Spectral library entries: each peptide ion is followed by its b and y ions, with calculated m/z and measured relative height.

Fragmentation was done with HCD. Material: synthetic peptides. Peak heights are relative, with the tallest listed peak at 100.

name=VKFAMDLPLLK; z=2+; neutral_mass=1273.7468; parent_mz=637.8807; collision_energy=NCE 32
          mz    Rel. Int.   Annotation
======================================
     147.113           13           y1
     228.171           44           b2
     260.197           15           y2
     373.281            3           y3
     375.239           19           b3
     446.276            4           b4
     451.744            1         b8++
     470.334           78           y4
     577.317            2           b5
     583.418           32           y5
     588.346           38        y10++
     692.344            3           b6
     698.445           17           y6
     805.428            7           b7
     829.485           26           y7
     900.522           46           y8
     902.480            3           b8
    1015.565            6           b9
    1047.591          100           y9
    1128.649            2          b10
    1175.686            2          y10
$$$$

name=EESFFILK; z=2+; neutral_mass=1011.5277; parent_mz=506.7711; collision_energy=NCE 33
          mz    Rel. Int.   Annotation
======================================
     147.113           65           y1
     259.092           10           b2
     260.197           98           y2
     334.213            3         y5++
     373.281           51           y3
     520.349          100           y4
     667.418           32           y5
     754.450           77           y6
     883.492            6           y7
$$$$

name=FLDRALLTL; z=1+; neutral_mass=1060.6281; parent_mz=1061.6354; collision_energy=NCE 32
          mz    Rel. Int.   Annotation
======================================
     261.160           10           b2
     532.288           36           b4
     686.456          100           y6
     716.409           16           b6
     801.483           25           y7
     829.493           19           b7
     930.541           13           b8
$$$$

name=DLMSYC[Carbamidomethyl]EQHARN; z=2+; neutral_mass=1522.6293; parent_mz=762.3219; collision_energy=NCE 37
          mz    Rel. Int.   Annotation
======================================
     133.061            5           y1
     229.118          100           b2
     289.162           17           y2
     360.159           15           b3
     360.199           31           y3
     447.191           10           b4
     457.698           11         y7++
     497.258           39           y4
     539.230            8         y8++
     582.746            9         y9++
     610.254            1           b5
     625.316           31           y5
     648.266            4        y10++
     696.295            2        b11++
     754.359           33           y6
     914.390           57           y7
    1077.453           31           y8
    1164.485           55           y9
    1295.526           13          y10
$$$$

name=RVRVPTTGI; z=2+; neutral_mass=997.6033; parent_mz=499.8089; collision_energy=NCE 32
          mz    Rel. Int.   Annotation
======================================
     132.102           45           y1
     189.123          100           y2
     256.177           15           b2
     290.171           46           y3
     304.703            5         b5++
     355.227           31         b6++
     391.219            5           y4
     405.751           31         b7++
     412.278           17           b3
     421.758           20         y8++
     434.262           48         b8++
     488.271           71           y5
     511.346           20           b4
     587.340           18           y6
     743.441           17           y7
     842.509           42           y8
$$$$

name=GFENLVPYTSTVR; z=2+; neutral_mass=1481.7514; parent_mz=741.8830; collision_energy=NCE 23
          mz    Rel. Int.   Annotation
======================================
     205.097            3           b2
     334.140            2           b3
     448.183            2           b4
     462.267            1           y4
     561.267           14           b5
     660.335           19           b6
     823.431          100           y7
     922.499           24           y8
    1035.583            3           y9
    1149.626            3          y10
$$$$

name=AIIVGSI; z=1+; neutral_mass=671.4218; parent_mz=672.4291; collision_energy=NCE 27
          mz    Rel. Int.   Annotation
======================================
     185.128           17           b2
     276.155            7           y3
     298.213          100           b3
     375.224           58           y4
     397.281           69           b4
     454.302           35           b5
     488.308           22           y5
     541.334           41           b6
$$$$

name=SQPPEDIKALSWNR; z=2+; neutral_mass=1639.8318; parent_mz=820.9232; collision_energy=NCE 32
          mz    Rel. Int.   Annotation
======================================
     175.119            2           y1
     216.098           15           b2
     475.241            1           y3
     562.273            4           y4
     616.325            2        y10++
     664.852           16        y11++
     675.357            3           y5
     713.378          100        y12++
     746.394            8           y6
     874.489            7           y7
     987.573            6           y8
    1102.600            4           y9
    1231.643            3          y10
    1328.696           11          y11
    1425.749           13          y12
$$$$

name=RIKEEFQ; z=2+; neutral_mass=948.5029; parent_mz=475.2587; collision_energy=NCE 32
          mz    Rel. Int.   Annotation
======================================
     147.076          100           y1
     264.169            5         b4++
     270.192           16           b2
     294.145           31           y2
     328.690           14         b5++
     398.287           18           b3
     402.224           29         b6++
     527.330           23           b4
     656.373           95           b5
     803.441           56           b6
$$$$

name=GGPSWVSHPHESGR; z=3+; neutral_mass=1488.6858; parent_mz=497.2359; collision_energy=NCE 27
          mz    Rel. Int.   Annotation
======================================
     115.050            2           b2
     212.103            6           b3
     293.141            4         y5++
     299.135            8           b4
     319.172            4           y3
     341.667           32         y6++
     410.196           12         y7++
     448.215            8           y4
     453.217           10         b9++
     453.712           38         y8++
     485.214            6           b5
     503.247           78         y9++
     585.274            8           y5
     596.286           98        y10++
     639.802          100        y11++
     682.327           46           y6
     688.329           20        y12++
     819.386            4           y7
     906.418            8           y8
$$$$

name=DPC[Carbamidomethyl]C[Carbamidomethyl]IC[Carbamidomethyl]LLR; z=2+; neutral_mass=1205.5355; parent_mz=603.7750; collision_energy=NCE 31
          mz    Rel. Int.   Annotation
======================================
     175.119           23           y1
     213.087           14           b2
     288.203           17           y2
     373.118           28           b3
     401.287           17           y3
     417.720            2         y6++
     497.735           20         y7++
     533.148           10           b4
     546.262           66         y8++
     561.318           83           y4
     646.232            5           b5
     674.402           59           y5
     806.263            3           b6
     834.432          100           y6
     919.347            3           b7
     994.463           76           y7
    1032.431            2           b8
$$$$

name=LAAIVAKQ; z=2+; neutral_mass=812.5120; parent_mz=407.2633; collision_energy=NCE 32
          mz    Rel. Int.   Annotation
======================================
     147.076           20           y1
     185.128          100           b2
     256.166           51           b3
     275.171           53           y2
     279.684            2         y5++
     346.208           47           y3
     369.250            4           b4
     445.277           44           y4
     468.318            3           b5
     558.361           13           y5
     629.398           30           y6
     700.435           18           y7
$$$$